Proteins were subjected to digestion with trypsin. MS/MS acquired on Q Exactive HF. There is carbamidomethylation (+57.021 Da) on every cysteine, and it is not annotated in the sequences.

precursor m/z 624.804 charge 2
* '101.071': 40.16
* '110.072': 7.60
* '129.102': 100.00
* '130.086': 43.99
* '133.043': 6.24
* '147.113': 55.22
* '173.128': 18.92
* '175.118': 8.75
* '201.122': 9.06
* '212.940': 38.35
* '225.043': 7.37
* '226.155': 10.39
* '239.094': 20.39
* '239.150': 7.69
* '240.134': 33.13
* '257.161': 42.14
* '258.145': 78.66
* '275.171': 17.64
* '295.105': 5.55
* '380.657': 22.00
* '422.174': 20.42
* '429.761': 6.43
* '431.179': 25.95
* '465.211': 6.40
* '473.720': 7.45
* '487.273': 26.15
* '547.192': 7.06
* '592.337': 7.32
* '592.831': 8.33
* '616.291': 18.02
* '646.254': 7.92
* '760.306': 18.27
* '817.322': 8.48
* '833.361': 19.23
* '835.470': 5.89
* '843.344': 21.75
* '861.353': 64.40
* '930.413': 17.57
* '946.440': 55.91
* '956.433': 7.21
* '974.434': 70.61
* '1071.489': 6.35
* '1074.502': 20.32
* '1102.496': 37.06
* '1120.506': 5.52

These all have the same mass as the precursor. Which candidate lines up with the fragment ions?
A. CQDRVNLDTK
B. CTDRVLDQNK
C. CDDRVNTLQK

Final answer: C, CDDRVNTLQK. b and y ion matches: 2 for A, 2 for B and 12 for C.

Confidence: 99%
Fragment assignments: 101.071 imm Q, 129.102 y1-H2O, 130.086 y1-NH3, 133.043 a1, 147.113 y1, 257.161 y2-H2O, 258.145 y2-NH3, 275.171 y2, 380.657 b6 2+, 422.174 b7-H2O 2+, 429.761 y7 2+, 431.179 b7 2+, 487.273 y8 2+, 547.192 b4, 616.291 p-NH3 2+, 646.254 b5, 760.306 b6, 833.361 a7, 843.344 b7-H2O, 861.353 b7, 946.440 a8, 956.433 b8-H2O, 974.434 b8, 1074.502 a9, 1102.496 b9